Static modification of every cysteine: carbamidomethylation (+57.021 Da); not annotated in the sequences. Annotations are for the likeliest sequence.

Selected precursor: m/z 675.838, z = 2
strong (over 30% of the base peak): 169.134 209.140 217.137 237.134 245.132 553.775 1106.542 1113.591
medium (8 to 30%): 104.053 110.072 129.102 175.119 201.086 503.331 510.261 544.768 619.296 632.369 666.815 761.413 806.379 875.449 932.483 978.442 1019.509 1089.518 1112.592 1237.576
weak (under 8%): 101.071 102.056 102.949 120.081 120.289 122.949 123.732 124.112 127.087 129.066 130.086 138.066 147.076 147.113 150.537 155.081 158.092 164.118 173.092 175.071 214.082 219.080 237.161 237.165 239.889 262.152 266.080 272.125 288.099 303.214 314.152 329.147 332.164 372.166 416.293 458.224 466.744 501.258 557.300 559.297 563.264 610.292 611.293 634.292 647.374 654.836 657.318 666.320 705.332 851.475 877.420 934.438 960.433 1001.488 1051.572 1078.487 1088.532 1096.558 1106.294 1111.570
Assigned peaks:
y1	147.113
y2	303.214
y3	416.293
y4	503.331
y5	632.369
y6	761.413
y7	875.449
y8	932.483
y8²⁺	466.744
y9	1019.509
y9²⁺	510.261
y10	1106.542
y10²⁺	553.775
y11	1237.576
y11²⁺	619.296
b2	245.132
b3	332.164
y1-H2O	129.102
y1-NH3	130.086
y8-NH3²⁺	458.224
y9-H2O	1001.488
y9-H2O²⁺	501.258
y10-H2O	1088.532
y10-NH3	1089.518
y10-H2O²⁺	544.768
y11-H2O²⁺	610.292
b3-H2O	314.152
a2	217.137
int(SS-CO)	147.076
int(SS)	175.071
int(MS)	219.080
imm E	102.056
imm M	104.053
Peptide: LMSSGNEESLRK 99%
Theoretical neutral mass: 1349.6609 Da
Cleavages seen: 11 of 11
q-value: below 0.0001
From protein: Carnitine O-palmitoyltransferase 2, mitochondrial (CPT2, P23786)
Observed mass: 1349.661 Da
Residues the ladder does not order: none

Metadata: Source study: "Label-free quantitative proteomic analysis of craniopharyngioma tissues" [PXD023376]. Organism: Homo sapiens. Recorded for this sample: material: tumor tissue; clinical group: adamantinomatous craniopharyngioma. The peptides come from proteins digested with trypsin. MS2 spectra: HCD, acquired on Q Exactive Plus.